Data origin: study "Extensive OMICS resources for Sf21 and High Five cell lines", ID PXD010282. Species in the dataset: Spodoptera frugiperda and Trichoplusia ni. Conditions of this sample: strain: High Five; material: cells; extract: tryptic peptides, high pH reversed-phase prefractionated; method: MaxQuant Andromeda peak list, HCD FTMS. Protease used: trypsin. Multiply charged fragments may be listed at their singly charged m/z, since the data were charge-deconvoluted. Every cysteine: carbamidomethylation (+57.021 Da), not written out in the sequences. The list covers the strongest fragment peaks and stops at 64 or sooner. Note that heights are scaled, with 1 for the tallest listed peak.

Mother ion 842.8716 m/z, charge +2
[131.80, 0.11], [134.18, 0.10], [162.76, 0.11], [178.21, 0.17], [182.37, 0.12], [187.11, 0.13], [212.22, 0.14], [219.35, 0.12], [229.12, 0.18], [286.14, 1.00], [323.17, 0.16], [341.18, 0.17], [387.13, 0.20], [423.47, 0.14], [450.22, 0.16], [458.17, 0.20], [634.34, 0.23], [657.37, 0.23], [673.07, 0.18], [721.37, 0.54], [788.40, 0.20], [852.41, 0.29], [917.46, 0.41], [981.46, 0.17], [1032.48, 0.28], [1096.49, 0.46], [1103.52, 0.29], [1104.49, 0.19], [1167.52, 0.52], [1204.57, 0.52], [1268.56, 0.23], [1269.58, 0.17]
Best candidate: LDGMTADEMSALM(+15.99)QR (confidence 99%)
Modifications: oxidation on M13; Theoretical neutral mass: 1683.7266 Da; Intensity explained: 68%; Bond coverage: 10 of 14; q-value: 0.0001; Protein's organism: Trichoplusia ni
Marked peaks:
- b3, 286.14
- y6, 721.37
- y10, 1167.52
- y11-64, 1204.57
- y9, 1096.49
- y8-64, 917.46
- y10-64, 1103.52
- y7, 852.41
- y9-64, 1032.48
- y6-64, 657.37
- y11, 1268.56
- y5, 634.34
- b2, 229.12
- y8, 981.46
- y3, 450.22